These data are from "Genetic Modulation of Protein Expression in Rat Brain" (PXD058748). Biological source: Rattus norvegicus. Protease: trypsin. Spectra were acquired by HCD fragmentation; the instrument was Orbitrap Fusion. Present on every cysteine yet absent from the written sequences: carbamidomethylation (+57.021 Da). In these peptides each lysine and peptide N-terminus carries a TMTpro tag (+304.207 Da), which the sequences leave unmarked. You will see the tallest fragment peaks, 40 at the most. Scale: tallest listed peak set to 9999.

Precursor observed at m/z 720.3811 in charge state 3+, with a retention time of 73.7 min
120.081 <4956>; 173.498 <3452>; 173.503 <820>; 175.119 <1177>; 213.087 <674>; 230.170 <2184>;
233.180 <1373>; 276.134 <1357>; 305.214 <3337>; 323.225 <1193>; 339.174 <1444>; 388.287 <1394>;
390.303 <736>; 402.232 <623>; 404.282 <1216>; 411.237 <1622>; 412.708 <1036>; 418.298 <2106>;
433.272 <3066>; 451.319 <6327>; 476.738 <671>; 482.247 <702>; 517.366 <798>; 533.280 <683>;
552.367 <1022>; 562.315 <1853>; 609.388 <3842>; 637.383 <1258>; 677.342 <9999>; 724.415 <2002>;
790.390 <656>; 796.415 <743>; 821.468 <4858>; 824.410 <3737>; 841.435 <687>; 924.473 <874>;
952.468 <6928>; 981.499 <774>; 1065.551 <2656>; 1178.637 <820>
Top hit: QEDFQLLCPDGTK, 0.99
PTMs: only the fixed ones
Chemical formula: C82[13C]14H153N19[15N]4O30S
Monoisotopic mass: 2158.1226 Da
Mass error: -0.5 ppm
Explained intensity: 74%
Backbone bonds with an ion: 12 of 12
Neutral mass: 2158.121 Da
Explained peaks: [(451.319, "y1"), (552.367, "y2"), (609.388, "y3"), (724.415, "y4"), (821.468, "y5"), (411.237, "y5^2"), (981.499, "y6"), (533.280, "y11^3"), (433.272, "b1"), (562.315, "b2"), (677.342, "b3"), (824.410, "b4"), (952.468, "b5"), (1065.551, "b6"), (1178.637, "b7"), (402.232, "y5-H2O^2"), (482.247, "y6-H2O^2"), (796.415, "a4"), (924.473, "a5"), (213.087, "int(PD)"), (276.134, "int(FQ)"), (120.081, "immonium F"), (305.214, "cleaved tag")]